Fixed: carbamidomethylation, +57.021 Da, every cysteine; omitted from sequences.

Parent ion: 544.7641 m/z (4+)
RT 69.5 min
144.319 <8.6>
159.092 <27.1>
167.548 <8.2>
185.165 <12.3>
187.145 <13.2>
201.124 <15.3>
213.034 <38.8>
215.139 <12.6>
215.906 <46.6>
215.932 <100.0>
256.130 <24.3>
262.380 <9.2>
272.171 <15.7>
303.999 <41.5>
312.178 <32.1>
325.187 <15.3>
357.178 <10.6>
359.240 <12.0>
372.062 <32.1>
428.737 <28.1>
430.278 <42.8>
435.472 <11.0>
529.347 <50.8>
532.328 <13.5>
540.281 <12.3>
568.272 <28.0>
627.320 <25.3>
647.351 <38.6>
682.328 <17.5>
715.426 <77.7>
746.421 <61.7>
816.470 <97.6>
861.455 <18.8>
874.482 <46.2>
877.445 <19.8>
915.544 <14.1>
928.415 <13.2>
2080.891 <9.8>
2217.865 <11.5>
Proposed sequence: HFDQVHLSNGLDWSLDHR
How sure: 0.90
PTMs: none | Error: +1.2 ppm | Matched intensity: 16% | Bonds covered: 7 of 17 | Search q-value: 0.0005 | Protein's organism: Danio rerio | Neutral mass: 2175.027 Da
Assignments:
144.319 <8.6> [?]
159.092 <27.1> [W immonium]
167.548 <8.2> [?]
185.165 <12.3> [?]
187.145 <13.2> [?]
201.124 <15.3> [?]
213.034 <38.8> [?]
215.139 <12.6> [?]
215.906 <46.6> [?]
215.932 <100.0> [?]
256.130 <24.3> [?]
262.380 <9.2> [?]
272.171 <15.7> [?]
303.999 <41.5> [?]
312.178 <32.1> [y2]
325.187 <15.3> [?]
357.178 <10.6> [?]
359.240 <12.0> [?]
372.062 <32.1> [?]
428.737 <28.1> [?]
430.278 <42.8> [?]
435.472 <11.0> [?]
529.347 <50.8> [?]
532.328 <13.5> [?]
540.281 <12.3> [y4]
568.272 <28.0> [b10++]
627.320 <25.3> [y5]
647.351 <38.6> [?]
682.328 <17.5> [b12++]
715.426 <77.7> [?]
746.421 <61.7> [?]
816.470 <97.6> [?]
861.455 <18.8> [?]
874.482 <46.2> [?]
877.445 <19.8> [b7]
915.544 <14.1> [?]
928.415 <13.2> [y7]
2080.891 <9.8> [?]
2217.865 <11.5> [?]
Apparently also in the isolation window: ITQVDFLPR, 2+, precursor 544.81. Ions: b2 215.139, y2 272.171, y4 532.328, y5 647.351, y6 746.421, y7 874.482

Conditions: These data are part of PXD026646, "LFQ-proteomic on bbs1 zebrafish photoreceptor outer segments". Species: Danio rerio. The sample: material: photoreceptor outer segments (retina); genotype: bbs1 knockout; time: adult, 5 months; extract: sucrose gradient enriched outer segments. Digestion enzyme: trypsin. MS/MS on Q Exactive HF, fragmentation by HCD.